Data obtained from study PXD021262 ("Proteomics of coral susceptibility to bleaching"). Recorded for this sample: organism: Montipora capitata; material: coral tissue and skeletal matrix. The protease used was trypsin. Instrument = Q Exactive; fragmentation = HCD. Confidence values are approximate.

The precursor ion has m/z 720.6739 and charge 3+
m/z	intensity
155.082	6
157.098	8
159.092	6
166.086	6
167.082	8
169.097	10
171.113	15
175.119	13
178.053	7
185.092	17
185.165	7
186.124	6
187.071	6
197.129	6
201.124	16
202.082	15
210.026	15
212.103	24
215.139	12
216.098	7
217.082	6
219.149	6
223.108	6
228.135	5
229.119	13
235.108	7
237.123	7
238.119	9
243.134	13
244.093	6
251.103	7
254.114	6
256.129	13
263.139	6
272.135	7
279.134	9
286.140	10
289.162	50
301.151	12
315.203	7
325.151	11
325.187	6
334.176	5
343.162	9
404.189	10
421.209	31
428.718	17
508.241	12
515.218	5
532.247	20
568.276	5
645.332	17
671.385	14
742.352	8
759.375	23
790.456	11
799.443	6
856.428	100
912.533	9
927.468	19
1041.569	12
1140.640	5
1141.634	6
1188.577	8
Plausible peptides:
1) GIDATNVGDEGGFAPNIQDNR | 99%
Mods: none; Molecular formula: C89H138N28O35; Monoisotopic mass: 2158.9879 Da; Precursor mass error: +5.5 ppm; Explained intensity: 55%; Cleavages seen: 11 of 20; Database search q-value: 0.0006; Neutral mass: 2159.000 Da; Peptide ends: one end was not made by the enzyme; Residues whose order the peaks leave open: G1-I2, A4-E10, G11-F13
Assigned peaks: 175.119 [y1 +R], 289.162 [y2 +N], 404.189 [y3 +D], 532.247 [y4 +Q], 645.332 [y5 +I], 759.375 [y6 +N], 856.428 [y7 +P], 428.718 [y7²⁺], 927.468 [y8 +A], 1188.577 [y11 +GGF], 171.113 [b2 +GI], 286.140 [b3 +D], 272.135 [y2-NH3], 515.218 [y4-NH3], 742.352 [y6-NH3], 157.098 [int VG], 169.097 [int AP], 187.071 [int DA], 201.124 [int ID-CO], 212.103 [int PN], 216.098 [int TN], 228.135 [int NI], 229.119 [int ID], 244.093 [int QD], 325.187 [int PNI], 568.276 [int PNIQD]